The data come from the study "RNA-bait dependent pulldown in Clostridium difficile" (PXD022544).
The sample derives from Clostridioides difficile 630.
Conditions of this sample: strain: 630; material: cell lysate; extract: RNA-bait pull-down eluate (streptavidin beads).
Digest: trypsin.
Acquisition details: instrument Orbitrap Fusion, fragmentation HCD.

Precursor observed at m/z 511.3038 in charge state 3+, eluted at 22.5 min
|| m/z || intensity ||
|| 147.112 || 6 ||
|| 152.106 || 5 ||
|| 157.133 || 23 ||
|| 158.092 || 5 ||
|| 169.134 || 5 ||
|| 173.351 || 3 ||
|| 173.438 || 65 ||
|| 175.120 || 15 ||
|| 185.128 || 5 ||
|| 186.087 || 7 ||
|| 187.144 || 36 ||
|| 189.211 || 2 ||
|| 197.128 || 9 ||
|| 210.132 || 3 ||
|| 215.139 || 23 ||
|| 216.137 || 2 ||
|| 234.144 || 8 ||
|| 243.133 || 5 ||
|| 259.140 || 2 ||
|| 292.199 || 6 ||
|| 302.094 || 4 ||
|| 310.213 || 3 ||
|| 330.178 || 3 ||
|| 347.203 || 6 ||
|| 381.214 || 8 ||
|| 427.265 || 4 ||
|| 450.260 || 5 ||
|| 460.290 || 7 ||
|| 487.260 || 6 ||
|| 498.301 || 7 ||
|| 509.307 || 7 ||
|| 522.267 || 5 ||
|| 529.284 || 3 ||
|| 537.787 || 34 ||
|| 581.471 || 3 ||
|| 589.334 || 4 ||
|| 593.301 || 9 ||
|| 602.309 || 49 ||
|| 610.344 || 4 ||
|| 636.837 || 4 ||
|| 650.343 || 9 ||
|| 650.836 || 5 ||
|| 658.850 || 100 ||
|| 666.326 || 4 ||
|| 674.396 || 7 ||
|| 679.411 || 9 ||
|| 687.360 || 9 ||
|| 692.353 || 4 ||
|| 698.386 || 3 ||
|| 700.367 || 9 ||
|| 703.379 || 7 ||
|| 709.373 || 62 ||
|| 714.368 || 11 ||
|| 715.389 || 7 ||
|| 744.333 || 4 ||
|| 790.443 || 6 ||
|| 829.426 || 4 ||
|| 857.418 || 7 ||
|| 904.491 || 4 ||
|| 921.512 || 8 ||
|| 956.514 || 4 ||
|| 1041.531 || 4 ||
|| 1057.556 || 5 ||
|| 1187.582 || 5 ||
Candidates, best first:
  AIKNAINQGIKFSK (high, 99%)
Mods: none
Theoretical neutral mass: 1530.8882 Da
Precursor error: +0.9 ppm
Intensity explained: 14%
Bond coverage: 10 of 13
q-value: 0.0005
From protein: Phosphate acyltransferase (plsX, Q18B41)
Protein positions: 303-316
Observed mass: 1530.890 Da
Peak labels: 147.112 -> y1 | 157.133 -> a2 | 185.128 -> b2 | 234.144 -> y2 | 381.214 -> y3 | 427.265 -> b4 | 498.301 -> b5 | 509.307 -> y4 | 610.344 -> y11++ | 679.411 -> y6 | 790.443 -> y7-NH3 | 904.491 -> y8-NH3 | 921.512 -> y8